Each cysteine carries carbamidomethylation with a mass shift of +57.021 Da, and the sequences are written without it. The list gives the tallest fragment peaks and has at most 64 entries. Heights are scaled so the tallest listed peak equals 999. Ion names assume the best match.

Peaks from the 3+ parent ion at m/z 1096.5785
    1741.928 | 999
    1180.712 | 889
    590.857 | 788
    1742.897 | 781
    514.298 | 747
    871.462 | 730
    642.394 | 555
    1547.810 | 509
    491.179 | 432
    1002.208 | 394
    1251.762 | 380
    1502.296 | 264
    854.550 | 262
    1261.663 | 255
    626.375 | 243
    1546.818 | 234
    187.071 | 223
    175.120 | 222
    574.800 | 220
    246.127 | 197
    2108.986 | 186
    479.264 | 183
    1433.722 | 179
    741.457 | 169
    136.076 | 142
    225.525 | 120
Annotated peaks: 175.120 -> y1 | 514.298 -> y4 | 642.394 -> y5 | 741.457 -> y6 | 854.550 -> y7 | 1180.712 -> y10 | 590.857 -> y10(2+) | 1251.762 -> y11 | 626.375 -> y11(2+) | 1741.928 -> y15 | 871.462 -> y15(2+) | 187.071 -> b2 | 1433.722 -> b14 | 1546.818 -> b15 | 491.179 -> internal-PDYD | 136.076 -> immonium Y
Match: EGVPTAASHGLWLNIPDYDAPTQLVKPLER
Assignment confidence: highly likely, 90%
PTMs: none
Elemental formula: C149H231N39O45
Monoisotopic mass: 3286.6986 Da
Precursor mass error: +4.6 ppm
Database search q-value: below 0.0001
From protein: UDP-arabinopyranose mutase (LOC101260112, A0A3Q7FLM7)
Measured neutral mass: 3286.714 Da

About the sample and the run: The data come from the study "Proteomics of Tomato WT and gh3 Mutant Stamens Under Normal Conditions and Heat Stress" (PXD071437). Sampled organism(s): Solanum lycopersicum. Sample conditions: strain: Micro-Tom; material: stamens from 10 mm floral buds. Proteolysis was carried out with trypsin. Spectra from Q Exactive.